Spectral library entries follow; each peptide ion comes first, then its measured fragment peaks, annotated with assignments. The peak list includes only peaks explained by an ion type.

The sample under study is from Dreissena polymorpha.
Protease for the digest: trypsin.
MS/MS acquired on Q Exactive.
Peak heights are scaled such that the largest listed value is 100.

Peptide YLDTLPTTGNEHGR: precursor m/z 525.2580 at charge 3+
110.071 5 immonium H
136.076 100 immonium Y
171.112 11 internal PT-CO
175.119 9 y1
181.097 4 internal PT-H2O
187.144 5 internal TL-CO
189.087 5 internal DT-CO
199.072 7 internal DT-H2O
199.107 7 internal PT
201.124 6 internal LD-CO
215.140 2 internal TL
217.081 14 internal DT
229.118 4 internal LD
232.139 6 y2
249.160 49 a2
277.154 10 b2
312.155 13 internal LDT-H2O
330.164 7 internal LDT
369.198 10 y3
376.675 7 y7-H2O(2+)
385.680 4 y7(2+)
392.182 4 b3
436.204 4 y8(2+)
475.727 3 y9-H2O(2+)
476.221 5 y9-NH3(2+)
484.731 24 y9(2+)
493.231 2 b4
498.241 2 y4
541.270 1 y10(2+)
612.278 3 y5
669.305 15 y6
770.354 22 y7
853.390 1 y8-H2O
871.400 24 y8
950.443 6 y9-H2O
951.430 5 y9-NH3
968.454 55 y9
Confidence: 99%